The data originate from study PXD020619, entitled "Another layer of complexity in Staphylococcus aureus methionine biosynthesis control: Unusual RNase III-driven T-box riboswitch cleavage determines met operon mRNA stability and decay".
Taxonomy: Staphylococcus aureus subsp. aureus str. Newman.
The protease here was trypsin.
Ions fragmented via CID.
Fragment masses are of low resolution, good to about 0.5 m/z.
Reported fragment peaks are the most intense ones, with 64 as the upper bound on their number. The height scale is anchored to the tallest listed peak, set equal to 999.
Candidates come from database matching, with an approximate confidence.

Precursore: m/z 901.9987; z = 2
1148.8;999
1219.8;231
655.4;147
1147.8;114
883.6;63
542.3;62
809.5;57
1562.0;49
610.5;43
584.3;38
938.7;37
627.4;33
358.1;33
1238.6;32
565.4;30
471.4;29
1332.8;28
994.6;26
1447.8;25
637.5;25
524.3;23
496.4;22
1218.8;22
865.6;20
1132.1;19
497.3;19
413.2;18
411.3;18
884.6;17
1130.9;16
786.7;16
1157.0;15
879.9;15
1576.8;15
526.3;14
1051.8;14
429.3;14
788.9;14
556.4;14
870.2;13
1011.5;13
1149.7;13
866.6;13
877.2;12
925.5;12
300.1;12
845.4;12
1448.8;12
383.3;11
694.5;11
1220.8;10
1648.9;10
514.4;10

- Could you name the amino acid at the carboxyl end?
  Lysine [K].

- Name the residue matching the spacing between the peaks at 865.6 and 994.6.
  For a gap of 129.0, the match is glutamate (E), with residue mass 129.0.

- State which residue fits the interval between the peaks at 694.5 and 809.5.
  A difference of 115.0 is observed; it matches aspartate (D), residue mass 115.0.

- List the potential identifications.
  ILEDLAPLEDEPIISK[Label:13C(6)15N(2)] (very high, 99%)

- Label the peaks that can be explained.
  b4	471.4
y5	565.4
b5	584.3
y11(2+)	610.5
a6	627.4
b6-H2O	637.5
b6	655.4
y6	694.5
y7	809.5
b8	865.6
b8 13C	866.6
y8	938.7
b9	994.6
y10	1148.8
y10 13C	1149.7
y11	1219.8
b11	1238.6
y12	1332.8
y13	1447.8
b14	1562.0